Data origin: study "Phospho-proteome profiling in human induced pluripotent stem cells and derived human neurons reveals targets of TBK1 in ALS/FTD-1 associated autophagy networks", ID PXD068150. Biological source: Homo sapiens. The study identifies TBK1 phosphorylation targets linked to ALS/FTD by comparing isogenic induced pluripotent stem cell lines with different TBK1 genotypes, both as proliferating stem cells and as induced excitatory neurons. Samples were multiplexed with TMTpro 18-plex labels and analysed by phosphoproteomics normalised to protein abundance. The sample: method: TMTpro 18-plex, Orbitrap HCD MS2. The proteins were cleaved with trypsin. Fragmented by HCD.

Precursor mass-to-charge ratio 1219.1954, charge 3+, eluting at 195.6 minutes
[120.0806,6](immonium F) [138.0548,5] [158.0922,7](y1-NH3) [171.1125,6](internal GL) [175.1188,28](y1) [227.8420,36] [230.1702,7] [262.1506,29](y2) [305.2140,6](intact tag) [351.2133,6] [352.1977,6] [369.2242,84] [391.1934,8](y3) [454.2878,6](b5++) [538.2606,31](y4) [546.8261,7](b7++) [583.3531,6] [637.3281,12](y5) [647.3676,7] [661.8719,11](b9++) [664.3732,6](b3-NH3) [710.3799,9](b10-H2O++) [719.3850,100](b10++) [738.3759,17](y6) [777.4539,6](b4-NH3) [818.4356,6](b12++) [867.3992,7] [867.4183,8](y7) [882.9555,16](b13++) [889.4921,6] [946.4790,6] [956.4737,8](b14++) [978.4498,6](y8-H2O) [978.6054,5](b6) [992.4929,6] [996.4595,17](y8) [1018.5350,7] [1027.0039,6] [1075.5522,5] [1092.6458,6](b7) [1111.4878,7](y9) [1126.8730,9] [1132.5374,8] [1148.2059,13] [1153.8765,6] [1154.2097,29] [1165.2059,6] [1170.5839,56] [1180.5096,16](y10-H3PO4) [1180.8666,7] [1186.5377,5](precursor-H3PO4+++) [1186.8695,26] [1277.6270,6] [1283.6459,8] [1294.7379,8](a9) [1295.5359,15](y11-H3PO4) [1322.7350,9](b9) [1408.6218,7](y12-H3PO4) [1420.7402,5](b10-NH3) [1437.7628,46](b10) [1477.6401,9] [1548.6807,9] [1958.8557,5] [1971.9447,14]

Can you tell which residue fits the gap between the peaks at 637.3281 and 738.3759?
The residue matching the gap of 101.0478 is threonine (T), residue mass 101.0477.

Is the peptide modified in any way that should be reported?
Yes, the peptide has a TMTpro tag on the N-terminus, oxidation on M14, phosphorylation on S16 and phosphorylation on S19.

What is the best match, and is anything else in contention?
#1 [TMTpro]-RYGLLANTEDPTEM[Oxidation]AS[Phospho]LDS[Phospho]DEETVFESR 99%

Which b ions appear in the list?
b5, b6, b7, b9, b10, b12, b13 and b14.